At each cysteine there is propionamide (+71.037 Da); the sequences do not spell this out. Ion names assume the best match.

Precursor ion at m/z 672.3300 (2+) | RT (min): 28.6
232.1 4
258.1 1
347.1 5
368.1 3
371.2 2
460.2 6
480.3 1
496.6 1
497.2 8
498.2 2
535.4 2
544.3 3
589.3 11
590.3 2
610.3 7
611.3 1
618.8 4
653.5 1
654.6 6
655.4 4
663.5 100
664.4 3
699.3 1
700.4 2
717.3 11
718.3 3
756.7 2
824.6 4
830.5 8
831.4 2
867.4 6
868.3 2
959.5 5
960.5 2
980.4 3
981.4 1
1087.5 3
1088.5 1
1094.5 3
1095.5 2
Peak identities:
232.1	y2
347.1	y3
368.1	b3-NH3
460.2	y4
497.2	b4-NH3
498.2	b4-NH3 M+1
544.3	y9++
589.3	y5
590.3	y5 M+1
610.3	b5-NH3
611.3	b5-NH3 M+1
663.5	precursor-H2O++
699.3	y6-H2O
717.3	y6
718.3	y6 M+1
830.5	y7
831.4	y7 M+1
867.4	b7-NH3
868.3	b7-NH3 M+1
959.5	y8
960.5	y8 M+1
980.4	b8-NH3
981.4	b8-NH3 M+1
1087.5	y9
1088.5	y9 M+1
1094.5	b9-H2O
Top candidate: QQQELQELDGR
Posterior probability: 99%
Elemental formula: C54H90N18O22 | Theoretical neutral mass: 1342.6477 Da | Error: -1.7 ppm | Explained intensity: 85% | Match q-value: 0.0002

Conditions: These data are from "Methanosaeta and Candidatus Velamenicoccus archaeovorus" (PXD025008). Sample conditions: run type: fraction series; organism: Methanosaeta and Candidatus Velamenicoccus archaeovorus (enrichment culture); material: cells; medium: methanogenic medium with limonene as carbon source; extract: 10 000 S pellet (10kS cells); fraction: gel slice 02. Protein digestion was performed with trypsin. Instrument = LTQ Orbitrap Velos; fragmentation = CID. Fragment tolerance: 0.5 m/z.